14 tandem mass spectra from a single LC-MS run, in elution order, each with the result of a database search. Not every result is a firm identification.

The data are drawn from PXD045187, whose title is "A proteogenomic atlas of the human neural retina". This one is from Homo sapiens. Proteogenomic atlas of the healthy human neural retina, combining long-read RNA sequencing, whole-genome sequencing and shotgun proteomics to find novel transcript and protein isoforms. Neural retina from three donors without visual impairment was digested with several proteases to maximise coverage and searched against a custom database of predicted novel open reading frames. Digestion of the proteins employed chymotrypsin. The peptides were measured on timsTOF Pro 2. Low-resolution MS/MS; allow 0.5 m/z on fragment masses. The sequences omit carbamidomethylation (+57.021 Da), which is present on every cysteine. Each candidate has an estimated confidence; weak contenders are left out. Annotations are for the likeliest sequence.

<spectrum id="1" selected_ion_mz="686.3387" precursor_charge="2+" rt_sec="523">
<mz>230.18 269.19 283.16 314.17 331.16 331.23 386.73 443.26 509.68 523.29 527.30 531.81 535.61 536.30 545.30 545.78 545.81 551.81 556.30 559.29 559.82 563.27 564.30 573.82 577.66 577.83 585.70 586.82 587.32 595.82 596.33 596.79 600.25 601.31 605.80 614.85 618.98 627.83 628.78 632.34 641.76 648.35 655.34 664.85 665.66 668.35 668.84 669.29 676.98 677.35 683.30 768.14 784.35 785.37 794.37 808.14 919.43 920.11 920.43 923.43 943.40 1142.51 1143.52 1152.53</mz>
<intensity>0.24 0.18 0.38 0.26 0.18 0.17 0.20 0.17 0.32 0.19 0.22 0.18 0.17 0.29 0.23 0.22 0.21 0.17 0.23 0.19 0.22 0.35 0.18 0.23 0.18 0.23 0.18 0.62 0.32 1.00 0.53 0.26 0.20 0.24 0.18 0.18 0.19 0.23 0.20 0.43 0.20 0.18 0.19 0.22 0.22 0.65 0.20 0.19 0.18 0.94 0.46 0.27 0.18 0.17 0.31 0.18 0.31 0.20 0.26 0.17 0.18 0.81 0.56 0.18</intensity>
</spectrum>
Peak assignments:
283.16: y2
683.30: y6
784.35: y7
1142.51: y10
230.18: b2
331.16: b3
595.82: b11++
923.43: y8-NH3
314.17: b3-NH3
677.35: precursor-H2O++
1143.52: y10 isotope
Interpretation: TKTTRTPDTSTY
Estimated confidence: very high
Theoretical neutral mass: 1370.6678 Da
Bond coverage: 6 of 11
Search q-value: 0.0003
Taxon: Homo sapiens
Measured neutral mass: 1370.663 Da
Specificity: one end was not made by the enzyme

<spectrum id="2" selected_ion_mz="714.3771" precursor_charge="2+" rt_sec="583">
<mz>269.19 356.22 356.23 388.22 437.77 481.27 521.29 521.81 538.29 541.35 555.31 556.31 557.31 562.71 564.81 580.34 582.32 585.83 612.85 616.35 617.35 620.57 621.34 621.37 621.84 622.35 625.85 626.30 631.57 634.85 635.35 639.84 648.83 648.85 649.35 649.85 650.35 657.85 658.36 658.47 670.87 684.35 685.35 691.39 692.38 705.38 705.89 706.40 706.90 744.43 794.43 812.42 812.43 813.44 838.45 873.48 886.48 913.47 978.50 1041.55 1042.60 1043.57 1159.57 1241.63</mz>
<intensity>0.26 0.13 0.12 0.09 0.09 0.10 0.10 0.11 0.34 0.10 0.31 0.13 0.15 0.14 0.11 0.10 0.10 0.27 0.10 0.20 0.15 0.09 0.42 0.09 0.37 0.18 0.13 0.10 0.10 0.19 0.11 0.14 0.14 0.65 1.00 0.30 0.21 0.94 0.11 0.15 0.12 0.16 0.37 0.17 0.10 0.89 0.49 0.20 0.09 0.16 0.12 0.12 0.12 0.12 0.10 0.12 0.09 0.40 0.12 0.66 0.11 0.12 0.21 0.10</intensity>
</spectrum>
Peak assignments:
269.19: y2
356.22: y3
555.31: y5
684.35: y6
812.43: y7
913.47: y8
1041.55: y9
521.29: y9++
585.83: y10++
1241.63: y11
621.34: y11++
670.87: y12++
616.35: b6
744.43: b7
873.48: b8
1159.57: b11
648.85: b12++
538.29: y5-NH3
794.43: y7-H2O
705.38: precursor-H2O++
556.31: y5 isotope
1042.60: y9 isotope
Interpretation: SVAEKTKEQASHL
Estimated confidence: very high
Theoretical neutral mass: 1426.7416 Da
Bond coverage: 11 of 12
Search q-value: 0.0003
Taxon: Homo sapiens
Measured neutral mass: 1426.740 Da
Specificity: one end was not made by the enzyme

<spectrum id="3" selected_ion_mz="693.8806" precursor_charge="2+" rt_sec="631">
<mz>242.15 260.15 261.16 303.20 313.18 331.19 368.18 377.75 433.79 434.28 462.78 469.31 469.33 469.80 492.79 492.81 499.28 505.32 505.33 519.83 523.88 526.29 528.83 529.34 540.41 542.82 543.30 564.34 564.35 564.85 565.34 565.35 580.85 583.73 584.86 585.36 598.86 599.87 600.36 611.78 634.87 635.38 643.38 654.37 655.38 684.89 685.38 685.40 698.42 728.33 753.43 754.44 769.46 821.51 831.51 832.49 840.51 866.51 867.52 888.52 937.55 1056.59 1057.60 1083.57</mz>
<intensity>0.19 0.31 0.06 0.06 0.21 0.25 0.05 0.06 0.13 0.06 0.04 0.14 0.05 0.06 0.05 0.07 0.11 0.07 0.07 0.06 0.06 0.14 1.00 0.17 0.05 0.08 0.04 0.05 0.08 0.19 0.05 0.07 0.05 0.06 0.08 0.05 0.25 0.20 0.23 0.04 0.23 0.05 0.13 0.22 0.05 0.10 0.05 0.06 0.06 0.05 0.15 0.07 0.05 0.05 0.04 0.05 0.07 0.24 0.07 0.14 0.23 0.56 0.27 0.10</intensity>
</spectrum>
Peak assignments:
831.51: y8
888.52: y9
1056.59: y11
528.83: y11++
564.35: y12++
643.38: y14++
260.15: b3
331.19: b4
499.28: b6
728.33: b9
1083.57: b12
598.86: b13++
242.15: b3-H2O
313.18: b4-H2O
303.20: a4
585.36: a8
684.89: precursor-H2O++
1057.60: y11 isotope
Interpretation: TSAAPAGGDKKVIAT
Estimated confidence: very high
Theoretical neutral mass: 1385.7514 Da
Bond coverage: 8 of 14
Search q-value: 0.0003
Taxon: Homo sapiens
Measured neutral mass: 1385.747 Da
Specificity: one end was not made by the enzyme

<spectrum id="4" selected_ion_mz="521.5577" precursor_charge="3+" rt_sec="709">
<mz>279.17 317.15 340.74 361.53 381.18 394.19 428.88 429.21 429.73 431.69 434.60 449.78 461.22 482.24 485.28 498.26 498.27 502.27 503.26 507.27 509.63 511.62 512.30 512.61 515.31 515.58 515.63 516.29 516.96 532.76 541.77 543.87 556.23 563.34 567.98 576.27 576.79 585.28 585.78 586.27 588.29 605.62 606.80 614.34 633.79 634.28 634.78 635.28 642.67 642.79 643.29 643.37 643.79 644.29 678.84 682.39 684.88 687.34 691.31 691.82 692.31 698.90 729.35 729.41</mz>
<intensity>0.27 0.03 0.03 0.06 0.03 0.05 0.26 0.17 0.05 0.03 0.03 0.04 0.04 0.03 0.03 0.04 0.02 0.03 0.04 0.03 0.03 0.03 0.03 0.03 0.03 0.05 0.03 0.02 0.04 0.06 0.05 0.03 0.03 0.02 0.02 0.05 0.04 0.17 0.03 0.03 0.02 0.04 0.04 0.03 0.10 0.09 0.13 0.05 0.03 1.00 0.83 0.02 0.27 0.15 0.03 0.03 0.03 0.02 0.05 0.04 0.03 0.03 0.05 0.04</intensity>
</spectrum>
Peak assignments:
279.17: y2
394.19: y3
614.34: b4
729.35: b5
585.28: b9++
642.79: b10++
428.88: b10+++
633.79: b10-H2O++
Interpretation: RRDWDEHSSDPY
Estimated confidence: very high
Theoretical neutral mass: 1561.6546 Da
Bond coverage: 4 of 11
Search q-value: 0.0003
Taxon: Homo sapiens
Measured neutral mass: 1561.651 Da
Specificity: one end was not made by the enzyme

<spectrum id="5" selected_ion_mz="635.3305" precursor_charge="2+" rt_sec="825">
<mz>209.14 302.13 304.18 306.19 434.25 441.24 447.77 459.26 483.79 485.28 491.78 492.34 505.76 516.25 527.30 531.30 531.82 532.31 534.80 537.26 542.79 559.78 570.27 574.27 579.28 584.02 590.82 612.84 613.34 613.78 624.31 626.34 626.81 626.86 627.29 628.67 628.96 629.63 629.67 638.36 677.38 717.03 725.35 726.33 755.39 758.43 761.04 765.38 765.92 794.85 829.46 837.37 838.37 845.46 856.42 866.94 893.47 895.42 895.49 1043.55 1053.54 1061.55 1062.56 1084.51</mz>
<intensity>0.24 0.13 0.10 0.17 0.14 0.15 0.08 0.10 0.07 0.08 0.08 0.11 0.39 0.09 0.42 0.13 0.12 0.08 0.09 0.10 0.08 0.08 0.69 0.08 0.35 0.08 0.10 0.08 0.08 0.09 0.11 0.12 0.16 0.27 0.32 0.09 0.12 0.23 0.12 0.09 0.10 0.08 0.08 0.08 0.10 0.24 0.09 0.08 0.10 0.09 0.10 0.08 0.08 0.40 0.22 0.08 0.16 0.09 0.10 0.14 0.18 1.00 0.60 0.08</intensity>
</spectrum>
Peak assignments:
304.18: y3
441.24: y4
570.27: y5
893.47: y8
1061.55: y10
531.30: y10++
209.14: b2
306.19: b3
829.46: b8
483.79: b9++
1053.54: b10
527.30: b10++
1043.55: y10-H2O
626.34: precursor-H2O++
627.29: precursor-NH3++
1062.56: y10 isotope
Interpretation: AHPAPIIEHSPT
Estimated confidence: very high
Theoretical neutral mass: 1268.6513 Da
Bond coverage: 7 of 11
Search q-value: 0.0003
Taxon: Homo sapiens
Measured neutral mass: 1268.646 Da
Specificity: one end was not made by the enzyme

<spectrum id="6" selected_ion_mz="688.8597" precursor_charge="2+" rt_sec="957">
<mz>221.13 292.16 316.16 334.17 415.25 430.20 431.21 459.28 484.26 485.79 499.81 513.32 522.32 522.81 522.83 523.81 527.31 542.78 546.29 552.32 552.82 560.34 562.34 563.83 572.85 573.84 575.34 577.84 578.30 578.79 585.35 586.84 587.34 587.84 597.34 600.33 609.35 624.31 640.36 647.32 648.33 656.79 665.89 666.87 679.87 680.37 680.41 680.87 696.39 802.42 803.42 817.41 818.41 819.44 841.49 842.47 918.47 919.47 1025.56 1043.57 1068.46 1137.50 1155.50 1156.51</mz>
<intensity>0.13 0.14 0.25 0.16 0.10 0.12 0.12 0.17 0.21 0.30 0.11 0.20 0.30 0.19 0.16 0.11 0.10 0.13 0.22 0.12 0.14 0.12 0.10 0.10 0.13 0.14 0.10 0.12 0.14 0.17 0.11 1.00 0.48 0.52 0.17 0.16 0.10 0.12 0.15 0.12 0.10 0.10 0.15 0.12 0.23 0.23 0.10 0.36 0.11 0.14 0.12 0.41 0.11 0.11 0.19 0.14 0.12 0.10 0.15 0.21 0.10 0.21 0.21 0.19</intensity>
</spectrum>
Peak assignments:
334.17: y2
575.34: y4
817.41: y6
918.47: y7
552.32: y9++
459.28: b5
560.34: b6
802.42: b8
1043.57: b10
522.32: b10++
586.84: b11++
316.16: y2-H2O
1025.56: b10-H2O
431.21: a5
679.87: precursor-H2O++
818.41: y6 isotope
Interpretation: TTAGKTNQKLEW
Estimated confidence: very high
Theoretical neutral mass: 1375.7096 Da
Bond coverage: 6 of 11
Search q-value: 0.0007
Taxon: Homo sapiens
Measured neutral mass: 1375.705 Da
Specificity: one end was not made by the enzyme

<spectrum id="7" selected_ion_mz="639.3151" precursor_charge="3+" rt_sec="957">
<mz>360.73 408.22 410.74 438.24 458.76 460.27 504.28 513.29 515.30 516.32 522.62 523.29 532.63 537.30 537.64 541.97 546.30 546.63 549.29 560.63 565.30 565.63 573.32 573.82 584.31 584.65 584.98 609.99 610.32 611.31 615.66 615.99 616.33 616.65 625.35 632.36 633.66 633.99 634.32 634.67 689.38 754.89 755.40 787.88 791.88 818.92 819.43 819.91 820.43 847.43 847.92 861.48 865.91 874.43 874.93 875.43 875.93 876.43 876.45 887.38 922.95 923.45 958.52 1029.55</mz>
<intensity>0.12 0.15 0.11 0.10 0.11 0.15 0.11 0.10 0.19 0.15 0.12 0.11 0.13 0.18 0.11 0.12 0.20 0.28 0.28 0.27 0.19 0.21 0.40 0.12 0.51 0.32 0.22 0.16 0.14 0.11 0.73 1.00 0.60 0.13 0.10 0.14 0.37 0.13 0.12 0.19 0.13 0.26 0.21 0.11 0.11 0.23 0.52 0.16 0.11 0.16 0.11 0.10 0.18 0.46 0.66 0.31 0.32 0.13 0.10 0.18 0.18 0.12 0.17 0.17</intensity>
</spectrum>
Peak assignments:
408.22: y4
887.38: y9
549.29: y11++
874.43: y18++
922.95: y19++
615.99: y19+++
625.35: b7
819.43: b9
458.76: b10++
1029.55: b11
515.30: b11++
632.36: b13++
689.38: b15++
754.89: b16++
818.92: b17++
847.43: b18++
584.31: b19+++
633.66: precursor-H2O+++
Interpretation: APGGASR[Dimethyl]GHPIPHGGMQGGF
Estimated confidence: moderate
Measured neutral mass: 1914.923 Da

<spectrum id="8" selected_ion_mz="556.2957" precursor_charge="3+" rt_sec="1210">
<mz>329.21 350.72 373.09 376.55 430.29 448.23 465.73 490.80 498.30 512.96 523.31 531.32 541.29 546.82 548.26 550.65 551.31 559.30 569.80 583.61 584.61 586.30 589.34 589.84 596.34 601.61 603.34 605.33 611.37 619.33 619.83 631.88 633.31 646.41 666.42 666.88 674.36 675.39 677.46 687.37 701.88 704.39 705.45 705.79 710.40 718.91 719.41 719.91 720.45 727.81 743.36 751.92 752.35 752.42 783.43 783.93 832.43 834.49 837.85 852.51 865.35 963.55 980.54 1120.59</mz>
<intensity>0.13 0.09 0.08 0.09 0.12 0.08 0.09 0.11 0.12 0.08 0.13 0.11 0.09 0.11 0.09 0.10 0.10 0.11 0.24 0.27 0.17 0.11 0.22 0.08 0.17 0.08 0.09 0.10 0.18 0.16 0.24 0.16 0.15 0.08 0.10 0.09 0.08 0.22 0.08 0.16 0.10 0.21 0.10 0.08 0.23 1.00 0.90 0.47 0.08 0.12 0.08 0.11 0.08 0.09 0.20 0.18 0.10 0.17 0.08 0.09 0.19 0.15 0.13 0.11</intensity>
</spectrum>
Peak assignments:
430.29: y4
666.42: y6
980.54: y9
490.80: y9++
611.37: y11++
675.39: y12++
718.91: y13++
783.43: y14++
559.30: b5
687.37: b6
569.80: b10++
619.33: b11++
704.39: b13++
541.29: b5-H2O
Interpretation: TESQLQEGKHVIGLQ
Estimated confidence: very high
Theoretical neutral mass: 1665.8686 Da
Bond coverage: 10 of 14
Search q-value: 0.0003
Taxon: Homo sapiens
Measured neutral mass: 1665.865 Da
Specificity: one end was not made by the enzyme

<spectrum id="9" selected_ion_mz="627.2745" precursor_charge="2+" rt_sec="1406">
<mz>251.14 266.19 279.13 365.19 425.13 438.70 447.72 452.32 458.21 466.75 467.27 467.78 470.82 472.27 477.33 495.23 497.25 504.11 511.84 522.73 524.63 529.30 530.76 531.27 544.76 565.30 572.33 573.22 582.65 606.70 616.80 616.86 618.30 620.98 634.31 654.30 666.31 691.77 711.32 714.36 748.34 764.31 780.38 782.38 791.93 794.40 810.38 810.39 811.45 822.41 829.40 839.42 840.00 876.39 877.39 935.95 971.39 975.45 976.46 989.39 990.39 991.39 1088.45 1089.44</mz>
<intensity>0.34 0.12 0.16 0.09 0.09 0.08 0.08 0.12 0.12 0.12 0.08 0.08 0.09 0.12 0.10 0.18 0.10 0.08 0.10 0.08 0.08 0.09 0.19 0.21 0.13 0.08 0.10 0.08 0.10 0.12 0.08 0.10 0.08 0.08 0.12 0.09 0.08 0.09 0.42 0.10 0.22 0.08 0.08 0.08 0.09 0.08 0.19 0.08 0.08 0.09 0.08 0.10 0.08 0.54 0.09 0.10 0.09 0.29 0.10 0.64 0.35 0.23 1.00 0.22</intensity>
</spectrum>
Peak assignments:
748.34: y7
876.39: y8
438.70: y8++
975.45: y9
279.13: b2
989.39: b9
1088.45: b10
971.39: b9-H2O
251.14: a2
618.30: precursor-H2O++
877.39: y8 isotope
976.46: y9 isotope
990.39: b9 isotope
1089.44: b10 isotope
Interpretation: DYVQDHSSGVF
Estimated confidence: very high
Theoretical neutral mass: 1252.5360 Da
Bond coverage: 5 of 10
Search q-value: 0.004
Measured neutral mass: 1252.534 Da

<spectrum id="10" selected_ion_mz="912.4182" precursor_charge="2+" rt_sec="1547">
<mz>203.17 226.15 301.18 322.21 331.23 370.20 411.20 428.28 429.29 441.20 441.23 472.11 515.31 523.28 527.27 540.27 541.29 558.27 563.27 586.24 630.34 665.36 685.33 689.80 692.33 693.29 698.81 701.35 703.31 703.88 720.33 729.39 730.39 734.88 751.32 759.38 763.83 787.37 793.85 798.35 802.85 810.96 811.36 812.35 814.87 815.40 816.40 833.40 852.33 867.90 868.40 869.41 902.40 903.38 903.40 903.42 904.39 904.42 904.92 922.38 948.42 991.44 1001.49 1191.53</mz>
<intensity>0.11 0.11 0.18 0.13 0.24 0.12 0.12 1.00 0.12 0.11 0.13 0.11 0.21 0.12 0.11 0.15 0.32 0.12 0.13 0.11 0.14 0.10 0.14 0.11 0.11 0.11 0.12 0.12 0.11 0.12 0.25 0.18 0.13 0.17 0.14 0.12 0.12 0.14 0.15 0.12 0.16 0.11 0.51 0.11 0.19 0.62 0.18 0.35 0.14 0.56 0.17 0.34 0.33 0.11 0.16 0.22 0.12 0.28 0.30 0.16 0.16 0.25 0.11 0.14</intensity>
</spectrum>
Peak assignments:
203.17: y2
331.23: y3
428.28: y4
515.31: y5
630.34: y6
729.39: y7
991.44: y9
1191.53: y11
301.18: b3
720.33: b8
833.40: b9
948.42: b10
411.20: y4-NH3
370.20: b4-H2O
558.27: b6-H2O
703.31: b8-NH3
815.40: b9-H2O
692.33: a8
429.29: y4 isotope
Interpretation: SNVSSTGSIDM[Oxidation]VDSPQLA
Estimated confidence: very high
Theoretical neutral mass: 1822.8255 Da
Bond coverage: 11 of 17
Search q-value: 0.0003
Taxon: Homo sapiens
Measured neutral mass: 1822.822 Da
Specificity: one end was not made by the enzyme

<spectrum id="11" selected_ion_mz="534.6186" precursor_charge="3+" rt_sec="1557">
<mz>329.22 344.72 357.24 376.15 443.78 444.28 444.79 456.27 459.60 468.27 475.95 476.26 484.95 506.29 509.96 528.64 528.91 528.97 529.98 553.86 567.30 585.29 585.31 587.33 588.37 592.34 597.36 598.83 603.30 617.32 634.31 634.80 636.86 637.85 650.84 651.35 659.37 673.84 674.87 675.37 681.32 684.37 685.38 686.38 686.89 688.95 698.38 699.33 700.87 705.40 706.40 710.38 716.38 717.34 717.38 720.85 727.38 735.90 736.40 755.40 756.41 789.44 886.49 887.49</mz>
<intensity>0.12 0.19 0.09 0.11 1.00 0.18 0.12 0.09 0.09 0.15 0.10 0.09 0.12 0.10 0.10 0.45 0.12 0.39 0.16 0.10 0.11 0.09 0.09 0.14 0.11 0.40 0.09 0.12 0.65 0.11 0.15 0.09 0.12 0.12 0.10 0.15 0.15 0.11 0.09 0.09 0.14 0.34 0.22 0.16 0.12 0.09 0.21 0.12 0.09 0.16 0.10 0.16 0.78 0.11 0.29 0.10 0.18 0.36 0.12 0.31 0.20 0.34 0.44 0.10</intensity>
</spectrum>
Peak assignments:
789.44: y7
886.49: y8
443.78: y8++
603.30: b5
716.38: b6
650.84: b11++
735.90: b13++
456.27: b4-H2O
585.31: b5-H2O
698.38: b6-H2O
528.64: precursor-H2O+++
699.33: b6-H2O isotope
717.34: b6 isotope
887.49: y8 isotope
Interpretation: VKDMELPTEKEVAL
Estimated confidence: high
Theoretical neutral mass: 1600.8382 Da
Bond coverage: 5 of 13
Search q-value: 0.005
Taxon: Homo sapiens
Measured neutral mass: 1600.834 Da

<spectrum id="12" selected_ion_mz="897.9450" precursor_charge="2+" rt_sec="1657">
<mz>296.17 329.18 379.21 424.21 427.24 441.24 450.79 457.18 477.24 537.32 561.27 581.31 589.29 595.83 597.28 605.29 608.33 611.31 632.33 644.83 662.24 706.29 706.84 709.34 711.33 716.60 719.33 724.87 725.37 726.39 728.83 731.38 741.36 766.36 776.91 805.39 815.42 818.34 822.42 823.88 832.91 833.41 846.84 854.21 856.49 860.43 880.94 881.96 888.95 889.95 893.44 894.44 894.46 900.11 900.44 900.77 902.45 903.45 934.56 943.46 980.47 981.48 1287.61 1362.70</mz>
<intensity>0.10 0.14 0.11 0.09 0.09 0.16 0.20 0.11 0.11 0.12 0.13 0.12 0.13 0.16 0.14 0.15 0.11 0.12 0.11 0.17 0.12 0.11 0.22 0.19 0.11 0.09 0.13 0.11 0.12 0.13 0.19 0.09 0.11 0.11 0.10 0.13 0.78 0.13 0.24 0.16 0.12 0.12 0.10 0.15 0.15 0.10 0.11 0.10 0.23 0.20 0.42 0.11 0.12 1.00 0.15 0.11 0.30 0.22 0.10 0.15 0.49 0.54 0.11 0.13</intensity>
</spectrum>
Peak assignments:
477.24: y4
605.29: y5
815.42: y7
902.45: y8
296.17: b3
581.31: b6
709.34: b7
822.42: b8
893.44: b9
980.47: b10
379.21: b4-H2O
805.39: b8-NH3
888.95: precursor-H2O++
894.44: b9 isotope
903.45: y8 isotope
Interpretation: SAHTPSQIASPLQEDTL
Estimated confidence: very high
Theoretical neutral mass: 1793.8796 Da
Bond coverage: 8 of 16
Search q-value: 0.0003
Taxon: Homo sapiens
Measured neutral mass: 1793.875 Da
Specificity: one end was not made by the enzyme

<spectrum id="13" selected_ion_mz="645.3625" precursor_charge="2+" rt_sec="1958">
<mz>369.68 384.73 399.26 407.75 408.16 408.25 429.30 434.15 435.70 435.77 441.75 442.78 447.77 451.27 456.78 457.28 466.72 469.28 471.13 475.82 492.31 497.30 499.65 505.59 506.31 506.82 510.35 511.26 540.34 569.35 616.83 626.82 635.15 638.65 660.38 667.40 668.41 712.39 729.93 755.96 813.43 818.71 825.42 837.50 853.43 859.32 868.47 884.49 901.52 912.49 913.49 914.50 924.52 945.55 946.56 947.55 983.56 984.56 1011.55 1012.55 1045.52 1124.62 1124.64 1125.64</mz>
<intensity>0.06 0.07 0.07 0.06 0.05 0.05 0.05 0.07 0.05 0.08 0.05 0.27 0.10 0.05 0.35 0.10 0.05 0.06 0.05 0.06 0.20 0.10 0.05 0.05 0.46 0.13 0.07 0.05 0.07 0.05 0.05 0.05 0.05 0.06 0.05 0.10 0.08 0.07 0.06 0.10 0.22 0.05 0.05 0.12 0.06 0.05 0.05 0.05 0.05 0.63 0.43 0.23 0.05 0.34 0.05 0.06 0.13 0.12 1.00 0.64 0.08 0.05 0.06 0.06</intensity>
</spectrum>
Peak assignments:
945.55: y8
712.39: b7
813.43: b8
912.49: b9
456.78: b9++
1011.55: b10
506.31: b10++
1124.64: b11
884.49: a9
983.56: a10
913.49: b9 isotope
946.56: y8 isotope
1012.55: b10 isotope
Interpretation: SSGLPRNTVVLF
Estimated confidence: very high
Theoretical neutral mass: 1288.7139 Da
Bond coverage: 6 of 11
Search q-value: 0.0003
Taxon: Homo sapiens
Measured neutral mass: 1288.710 Da
Specificity: one end was not made by the enzyme

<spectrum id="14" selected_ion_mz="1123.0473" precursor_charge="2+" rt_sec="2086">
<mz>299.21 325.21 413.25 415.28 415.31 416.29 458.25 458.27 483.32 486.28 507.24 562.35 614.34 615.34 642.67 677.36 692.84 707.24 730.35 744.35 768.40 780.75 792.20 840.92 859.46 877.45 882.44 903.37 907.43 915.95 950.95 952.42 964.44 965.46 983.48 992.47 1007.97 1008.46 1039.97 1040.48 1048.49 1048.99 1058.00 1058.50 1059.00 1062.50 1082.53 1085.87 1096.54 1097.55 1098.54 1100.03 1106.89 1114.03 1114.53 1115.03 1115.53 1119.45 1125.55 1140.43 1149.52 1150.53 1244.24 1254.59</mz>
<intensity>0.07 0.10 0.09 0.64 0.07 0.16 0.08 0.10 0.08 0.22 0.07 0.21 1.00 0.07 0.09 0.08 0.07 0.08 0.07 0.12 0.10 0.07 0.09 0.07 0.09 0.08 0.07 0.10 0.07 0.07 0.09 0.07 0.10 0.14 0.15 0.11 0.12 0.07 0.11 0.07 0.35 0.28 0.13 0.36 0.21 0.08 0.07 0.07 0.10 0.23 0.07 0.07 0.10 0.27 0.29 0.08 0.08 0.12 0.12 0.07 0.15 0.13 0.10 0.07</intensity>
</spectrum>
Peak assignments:
415.28: y4
562.35: y5
677.36: y6
1062.50: y10
1149.52: y11
486.28: b4
614.34: b5
768.40: b7
882.44: b8
983.48: b9
1096.54: b10
1254.59: b12
915.95: b17++
964.44: b18++
1007.97: b19++
965.46: b9-H2O
1048.49: b20-H2O++
458.27: a4
1114.03: precursor-H2O++
615.34: b5 isotope
1150.53: y11 isotope
Interpretation: DLKEQPGNTISAGQEDFPSVL
Estimated confidence: very high
Theoretical neutral mass: 2244.0910 Da
Bond coverage: 13 of 20
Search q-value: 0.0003
Taxon: Homo sapiens
Measured neutral mass: 2244.080 Da
Specificity: one end was not made by the enzyme